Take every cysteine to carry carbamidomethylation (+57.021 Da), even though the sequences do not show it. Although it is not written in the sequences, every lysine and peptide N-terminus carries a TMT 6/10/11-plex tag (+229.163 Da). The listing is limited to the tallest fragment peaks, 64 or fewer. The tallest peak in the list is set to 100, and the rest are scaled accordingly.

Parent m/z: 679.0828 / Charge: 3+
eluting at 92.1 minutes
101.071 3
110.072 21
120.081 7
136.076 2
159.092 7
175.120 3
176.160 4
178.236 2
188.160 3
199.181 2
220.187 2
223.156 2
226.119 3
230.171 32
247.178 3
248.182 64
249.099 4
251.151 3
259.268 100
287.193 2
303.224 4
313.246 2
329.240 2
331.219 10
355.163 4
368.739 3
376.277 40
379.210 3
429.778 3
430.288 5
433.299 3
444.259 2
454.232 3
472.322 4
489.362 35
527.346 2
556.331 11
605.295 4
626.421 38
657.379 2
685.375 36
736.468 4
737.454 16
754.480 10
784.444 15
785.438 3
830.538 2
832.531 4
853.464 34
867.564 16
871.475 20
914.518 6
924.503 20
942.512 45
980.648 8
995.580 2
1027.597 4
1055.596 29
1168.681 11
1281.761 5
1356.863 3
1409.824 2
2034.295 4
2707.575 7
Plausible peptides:
#1 TPQEVSAIILQHLK (prob. 99%)
Mods: only the fixed ones | Elemental formula: C87[13C]8H161N21[15N]2O25 | Theoretical neutral mass: 2034.2243 Da | Matched intensity: 65% | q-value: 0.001 | Protein: Chaperone protein DnaK (dnaK, P17820) | Protein positions: 85-98 | Peptide ends: one end was not made by the enzyme | Stretches of unproven order: P2-Q3
Fragment annotation: 101.071 = Q immonium, 110.072 = H immonium, 223.156 = HL-28 internal, 226.119 = PQ internal, 230.171 = tag ion, 251.151 = HL internal, 303.224 = a1, 331.219 = b1, 355.163 = PQE internal, 376.277 = y1, 379.210 = LQH internal, 454.232 = PQEV internal, 489.362 = y2, 556.331 = b3, 626.421 = y3, 657.379 = a4, 685.375 = b4, 736.468 = y4-18, 737.454 = y4-17, 754.480 = y4, 784.444 = b5, 853.464 = b6-18, 867.564 = y5, 871.475 = b6, 914.518 = a7, 924.503 = b7-18, 942.512 = b7, 980.648 = y6, 1027.597 = a8, 1055.596 = b8, 1168.681 = b9, 1281.761 = b10, 1409.824 = b11

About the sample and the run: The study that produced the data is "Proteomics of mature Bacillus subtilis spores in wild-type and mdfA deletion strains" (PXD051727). Sample organism: Bacillus subtilis PY79. The sample: strain: PY79; material: mature spores; extract: high pH reversed-phase peptide fraction; fraction: 8. Proteins were cut into peptides with trypsin. The instrument was Orbitrap Fusion.